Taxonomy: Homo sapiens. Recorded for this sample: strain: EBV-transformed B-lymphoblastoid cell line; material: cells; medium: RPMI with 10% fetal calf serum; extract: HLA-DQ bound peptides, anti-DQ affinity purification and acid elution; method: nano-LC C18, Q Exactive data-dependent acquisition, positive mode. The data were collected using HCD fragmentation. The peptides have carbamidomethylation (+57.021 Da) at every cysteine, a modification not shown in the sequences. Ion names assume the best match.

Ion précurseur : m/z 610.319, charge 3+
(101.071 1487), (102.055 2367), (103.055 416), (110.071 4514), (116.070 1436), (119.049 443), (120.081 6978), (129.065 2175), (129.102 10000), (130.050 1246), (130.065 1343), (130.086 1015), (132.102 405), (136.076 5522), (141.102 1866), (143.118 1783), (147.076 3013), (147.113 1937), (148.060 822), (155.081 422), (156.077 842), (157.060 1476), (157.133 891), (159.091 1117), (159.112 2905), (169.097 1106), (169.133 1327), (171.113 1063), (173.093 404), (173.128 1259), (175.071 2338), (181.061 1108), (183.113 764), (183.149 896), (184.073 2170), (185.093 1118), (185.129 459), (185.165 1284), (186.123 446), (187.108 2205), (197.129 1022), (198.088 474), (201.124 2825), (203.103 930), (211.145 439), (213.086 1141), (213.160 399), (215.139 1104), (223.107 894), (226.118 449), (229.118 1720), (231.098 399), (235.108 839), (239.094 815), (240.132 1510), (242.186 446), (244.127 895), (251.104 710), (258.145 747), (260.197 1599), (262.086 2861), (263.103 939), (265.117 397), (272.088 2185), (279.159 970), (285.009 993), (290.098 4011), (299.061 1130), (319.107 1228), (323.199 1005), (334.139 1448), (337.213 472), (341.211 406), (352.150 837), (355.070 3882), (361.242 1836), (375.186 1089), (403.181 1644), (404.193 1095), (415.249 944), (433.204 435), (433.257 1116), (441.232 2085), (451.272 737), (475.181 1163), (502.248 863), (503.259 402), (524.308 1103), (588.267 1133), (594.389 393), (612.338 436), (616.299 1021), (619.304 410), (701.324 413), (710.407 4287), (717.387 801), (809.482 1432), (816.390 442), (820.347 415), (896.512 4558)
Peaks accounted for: 147.113 = y1 +K, 260.197 = y2 +L, 361.242 = y3 +T, 524.308 = y4 +Y, 710.407 = y6 +VS, 809.482 = y7 +V, 896.512 = y8 +S, 175.071 = b2 +SS, 290.098 = b3 +D, 403.181 = b4 +L, 502.248 = b5 +V, 616.299 = b6 +N, 820.347 = b8 +M(ox)G, 129.102 = y1-H2O, 130.086 = y1-NH3, 242.186 = y2-H2O, 157.060 = b2-H2O, 272.088 = b3-H2O, 147.076 = a2, 375.186 = a4, 240.132 = GIS-H2O internal, 258.145 = GIS internal, 319.107 = NM(ox)G internal, 334.139 = SYT-H2O internal, 352.150 = SYT internal, 136.076 = immonium Y
Candidates:
  SSDLVNM(ox)GISVVSYTLK - 99%
Modified residues: oxidation on M7 | Explained intensity: 39% | Taxon: Homo sapiens | Observed mass: 1827.935 Da | Residues the ladder does not order: M7-G8, V12-S13